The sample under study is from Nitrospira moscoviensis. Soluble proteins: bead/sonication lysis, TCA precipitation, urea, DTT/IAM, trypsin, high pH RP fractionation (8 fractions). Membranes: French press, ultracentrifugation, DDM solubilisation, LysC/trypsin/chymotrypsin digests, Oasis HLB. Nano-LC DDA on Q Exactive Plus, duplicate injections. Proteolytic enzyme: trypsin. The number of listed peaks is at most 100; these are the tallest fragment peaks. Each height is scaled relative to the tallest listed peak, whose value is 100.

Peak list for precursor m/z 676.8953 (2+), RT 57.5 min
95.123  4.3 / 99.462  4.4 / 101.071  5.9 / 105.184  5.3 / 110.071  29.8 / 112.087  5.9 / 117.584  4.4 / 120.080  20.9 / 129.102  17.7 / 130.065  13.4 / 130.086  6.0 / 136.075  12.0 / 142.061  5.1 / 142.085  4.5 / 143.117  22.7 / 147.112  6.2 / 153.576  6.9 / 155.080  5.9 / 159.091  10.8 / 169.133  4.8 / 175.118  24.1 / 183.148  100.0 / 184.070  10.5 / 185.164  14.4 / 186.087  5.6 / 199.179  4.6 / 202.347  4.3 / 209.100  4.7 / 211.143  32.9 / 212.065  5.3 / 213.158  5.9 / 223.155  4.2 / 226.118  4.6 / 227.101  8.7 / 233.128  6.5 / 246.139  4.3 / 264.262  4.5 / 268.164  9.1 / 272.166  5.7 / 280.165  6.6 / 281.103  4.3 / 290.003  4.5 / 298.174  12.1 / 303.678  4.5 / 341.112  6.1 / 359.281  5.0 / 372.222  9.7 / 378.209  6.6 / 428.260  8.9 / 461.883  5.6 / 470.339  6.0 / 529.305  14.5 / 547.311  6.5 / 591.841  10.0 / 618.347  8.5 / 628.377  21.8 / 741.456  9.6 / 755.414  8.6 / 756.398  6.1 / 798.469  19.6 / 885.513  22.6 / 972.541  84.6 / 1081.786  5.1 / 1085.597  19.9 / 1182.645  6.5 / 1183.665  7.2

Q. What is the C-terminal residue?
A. That is arginine (R).

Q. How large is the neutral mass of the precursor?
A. Result 1351.776 Da; calc: (m/z − 1.00728) × 2.

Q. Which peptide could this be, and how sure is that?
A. {"GIPISSGIVTGPVR": "99%"}

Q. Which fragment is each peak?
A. 972.541 is y10, 175.118 is y1, 143.117 is a2, 885.513 is y9, 628.377 is y6, 798.469 is y8, 529.305 is y5, 298.174 is internal-PIS, 591.841 is y12²⁺, 741.456 is y7, 268.164 is b3, 428.260 is y4, 280.165 is internal-PIS-H2O, 112.087 is imm(R-NH3)

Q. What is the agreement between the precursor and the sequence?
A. The error is -4.7 ppm relative to the theoretical m/z of 676.8985.